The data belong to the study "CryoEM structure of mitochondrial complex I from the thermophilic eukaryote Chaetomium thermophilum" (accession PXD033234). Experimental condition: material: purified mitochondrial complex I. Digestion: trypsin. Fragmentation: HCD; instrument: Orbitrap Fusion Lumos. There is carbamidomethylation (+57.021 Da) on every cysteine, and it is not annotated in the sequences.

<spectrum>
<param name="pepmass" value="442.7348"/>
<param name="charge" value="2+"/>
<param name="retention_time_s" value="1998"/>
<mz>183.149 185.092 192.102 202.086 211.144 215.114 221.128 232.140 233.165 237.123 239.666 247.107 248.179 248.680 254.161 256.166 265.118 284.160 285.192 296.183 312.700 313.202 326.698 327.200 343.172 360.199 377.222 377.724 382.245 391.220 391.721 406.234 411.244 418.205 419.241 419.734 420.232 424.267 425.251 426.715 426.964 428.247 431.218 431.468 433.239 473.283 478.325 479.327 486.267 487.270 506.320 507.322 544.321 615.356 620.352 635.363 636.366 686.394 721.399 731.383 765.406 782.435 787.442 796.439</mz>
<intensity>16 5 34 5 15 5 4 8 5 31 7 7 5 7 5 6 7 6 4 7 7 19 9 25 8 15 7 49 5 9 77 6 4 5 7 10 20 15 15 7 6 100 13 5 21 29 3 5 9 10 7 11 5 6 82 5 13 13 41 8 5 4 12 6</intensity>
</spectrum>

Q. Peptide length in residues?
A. Number of residues: 7.

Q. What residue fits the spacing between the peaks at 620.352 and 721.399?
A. The step is 101.047; threonine (T) has residue mass 101.048 and matches it.

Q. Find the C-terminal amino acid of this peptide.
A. That is arginine (R).

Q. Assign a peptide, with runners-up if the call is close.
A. YTFLNAR
ID confidence: almost certain

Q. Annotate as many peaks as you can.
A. 620.352 y5, 721.399 y6, 237.123 a2, 473.283 y4, 360.199 y3, 343.172 y3-NH3, 265.118 b2, 247.107 b2-H2O

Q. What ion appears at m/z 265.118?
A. The m/z 265.118 peak is b2, meaning the first 2 residues (YT), charge 1+.

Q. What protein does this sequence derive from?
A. chitin synthase (CTHT_0030060, G0S3N8, Chaetomium thermophilum), residues 966 to 972.